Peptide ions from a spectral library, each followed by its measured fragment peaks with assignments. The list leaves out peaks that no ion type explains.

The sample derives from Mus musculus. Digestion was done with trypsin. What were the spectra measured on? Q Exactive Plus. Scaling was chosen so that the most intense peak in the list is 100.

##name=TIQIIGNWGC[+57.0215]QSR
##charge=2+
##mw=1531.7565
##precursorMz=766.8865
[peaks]
175.119 <28> <y1>
187.144 <60> <a2>
197.128 <17> <b2-18>
215.139 <44> <b2>
262.150 <16> <y2>
284.195 <69> <int. IIG>
325.185 <6> <b3-18>
343.197 <79> <b3>
355.232 <9> <int. IQI>
456.280 <20> <b4>
550.235 <6> <y4>
607.260 <24> <y5>
793.335 <16> <y6>
907.378 <8> <y7>
964.402 <100> <y8>
1077.480 <66> <y9>
1190.577 <34> <y10>
//
Assignment confidence: 99%